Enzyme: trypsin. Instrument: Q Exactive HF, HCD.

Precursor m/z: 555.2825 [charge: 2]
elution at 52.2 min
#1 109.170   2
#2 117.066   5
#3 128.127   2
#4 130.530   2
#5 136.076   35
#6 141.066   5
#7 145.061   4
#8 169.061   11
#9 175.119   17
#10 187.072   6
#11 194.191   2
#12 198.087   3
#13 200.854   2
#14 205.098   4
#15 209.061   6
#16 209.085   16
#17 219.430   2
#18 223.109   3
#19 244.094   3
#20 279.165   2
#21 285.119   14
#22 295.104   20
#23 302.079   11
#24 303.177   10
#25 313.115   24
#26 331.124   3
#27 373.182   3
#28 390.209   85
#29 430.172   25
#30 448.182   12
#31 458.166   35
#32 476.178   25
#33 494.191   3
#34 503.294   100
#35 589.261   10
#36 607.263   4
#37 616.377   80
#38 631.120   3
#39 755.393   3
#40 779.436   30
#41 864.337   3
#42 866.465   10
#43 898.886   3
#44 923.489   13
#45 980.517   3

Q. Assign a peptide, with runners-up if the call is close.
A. EGGSYLLSQR
Estimated probability: 99%

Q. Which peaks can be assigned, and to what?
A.
* 175.12 = y1
* 303.18 = y2
* 390.21 = y3
* 503.29 = y4
* 616.38 = y5
* 779.44 = y6
* 866.47 = y7
* 923.49 = y8
* 980.52 = y9
* 187.07 = b2
* 244.09 = b3
* 331.12 = b4
* 494.19 = b5
* 607.26 = b6
* 373.18 = y3-NH3
* 169.06 = b2-H2O
* 313.12 = b4-H2O
* 476.18 = b5-H2O
* 589.26 = b6-H2O
* 117.07 = GS-CO internal
* 145.06 = GS internal
* 136.08 = immonium Y